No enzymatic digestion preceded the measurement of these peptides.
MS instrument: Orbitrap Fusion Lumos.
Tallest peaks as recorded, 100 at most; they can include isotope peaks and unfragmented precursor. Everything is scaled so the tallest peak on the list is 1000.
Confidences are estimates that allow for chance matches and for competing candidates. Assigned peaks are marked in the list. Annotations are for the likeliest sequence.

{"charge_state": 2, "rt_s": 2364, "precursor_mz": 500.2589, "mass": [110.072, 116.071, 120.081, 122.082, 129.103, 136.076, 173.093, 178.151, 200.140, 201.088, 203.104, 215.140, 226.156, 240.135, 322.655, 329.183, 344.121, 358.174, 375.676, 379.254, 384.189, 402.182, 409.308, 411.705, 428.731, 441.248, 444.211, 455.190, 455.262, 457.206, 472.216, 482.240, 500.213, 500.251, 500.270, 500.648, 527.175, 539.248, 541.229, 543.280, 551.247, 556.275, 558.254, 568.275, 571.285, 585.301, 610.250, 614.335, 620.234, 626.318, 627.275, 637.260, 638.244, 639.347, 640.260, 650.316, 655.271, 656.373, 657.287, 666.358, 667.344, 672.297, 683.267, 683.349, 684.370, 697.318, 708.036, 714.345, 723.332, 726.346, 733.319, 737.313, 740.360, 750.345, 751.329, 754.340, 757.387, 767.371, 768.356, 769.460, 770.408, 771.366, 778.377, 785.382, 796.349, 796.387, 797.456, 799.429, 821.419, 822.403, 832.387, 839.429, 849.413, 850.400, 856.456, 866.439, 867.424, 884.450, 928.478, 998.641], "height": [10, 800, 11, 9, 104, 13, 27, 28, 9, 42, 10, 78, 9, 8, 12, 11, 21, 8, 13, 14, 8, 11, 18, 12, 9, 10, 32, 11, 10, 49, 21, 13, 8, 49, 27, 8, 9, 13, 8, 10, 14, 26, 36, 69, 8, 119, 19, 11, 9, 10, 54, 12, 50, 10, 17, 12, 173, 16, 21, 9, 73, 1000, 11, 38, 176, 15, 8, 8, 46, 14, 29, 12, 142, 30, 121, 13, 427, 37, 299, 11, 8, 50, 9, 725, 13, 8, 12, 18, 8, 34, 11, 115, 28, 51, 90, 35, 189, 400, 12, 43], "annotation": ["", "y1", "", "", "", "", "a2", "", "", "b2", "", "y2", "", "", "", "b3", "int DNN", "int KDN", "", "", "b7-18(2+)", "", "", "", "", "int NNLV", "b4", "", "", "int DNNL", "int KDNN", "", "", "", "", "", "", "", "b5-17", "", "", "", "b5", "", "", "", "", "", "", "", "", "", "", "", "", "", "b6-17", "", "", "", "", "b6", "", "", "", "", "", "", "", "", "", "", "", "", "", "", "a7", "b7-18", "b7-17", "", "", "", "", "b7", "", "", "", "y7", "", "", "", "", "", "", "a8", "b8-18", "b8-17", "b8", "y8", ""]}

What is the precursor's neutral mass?
Applying (m/z − 1.00728) × 2 yields 998.503 Da.

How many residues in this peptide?
A total of 9 residues.

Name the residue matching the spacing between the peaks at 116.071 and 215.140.
They sit 99.069 apart, and that matches valine (V) (residue mass 99.068).

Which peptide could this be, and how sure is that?
AEKDNNLVP
Match probability: 99%

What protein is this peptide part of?
Anaphase-promoting complex subunit 15 (ANAPC15, P60006), residues 45 to 53.

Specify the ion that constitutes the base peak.
mz=672.297; ion=b6; description=the first 6 residues (AEKDNN), charge 1+

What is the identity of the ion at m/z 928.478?
Assignment for m/z 928.478: y8, i.e. the last 8 residues (EKDNNLVP), charge 1+.

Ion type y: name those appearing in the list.
y1, y2, y7 and y8.